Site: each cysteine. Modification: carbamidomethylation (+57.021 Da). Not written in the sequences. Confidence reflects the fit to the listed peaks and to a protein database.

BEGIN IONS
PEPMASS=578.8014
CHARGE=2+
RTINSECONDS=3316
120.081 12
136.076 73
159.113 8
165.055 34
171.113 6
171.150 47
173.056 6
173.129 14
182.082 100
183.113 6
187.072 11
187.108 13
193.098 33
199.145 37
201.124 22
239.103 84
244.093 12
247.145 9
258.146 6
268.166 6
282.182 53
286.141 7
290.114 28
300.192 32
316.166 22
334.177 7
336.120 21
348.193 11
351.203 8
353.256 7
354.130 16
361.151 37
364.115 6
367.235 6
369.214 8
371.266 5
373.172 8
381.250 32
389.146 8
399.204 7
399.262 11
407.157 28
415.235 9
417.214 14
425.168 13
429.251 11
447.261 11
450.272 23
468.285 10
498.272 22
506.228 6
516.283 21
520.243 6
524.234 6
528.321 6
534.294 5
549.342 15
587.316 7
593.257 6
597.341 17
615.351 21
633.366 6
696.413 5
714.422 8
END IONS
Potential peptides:
- VVTVFSVADGY [0.99]
Precursor error: +6.1 ppm | Matched intensity: 69% | Neutral mass: 1155.588 Da | Order taken from the database: F5-S6
Annotation:
imm F 120.081
imm Y 136.076
int(SV-CO) 159.113
int(VA) 171.113
a2 171.150
int(DG) 173.056
int(VT-CO) 173.129
y1 182.082
int(VT-H2O) 183.113
int(AD) 187.072
int(SV) 187.108
b2 199.145
int(VT) 201.124
y2 239.103
int(ADG) 244.093
int(VF) 247.145
int(SVA) 258.146
b3-H2O 282.182
int(VAD) 286.141
b3 300.192
int(VFS-H2O) 316.166
int(VFS) 334.177
y3-H2O 336.120
int(TVF) 348.193
y3 354.130
a4 371.266
int(SVAD) 373.172
b4-H2O 381.250
b4 399.262
y4-H2O 407.157
y4 425.168
int(VTVF) 447.261
y5-H2O 506.228
y5 524.234
b5-H2O 528.321
y6-H2O 593.257
b6-H2O 615.351
b6 633.366
b7-H2O 714.422

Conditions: This one is from Homo sapiens. Ion dissociation was performed by HCD.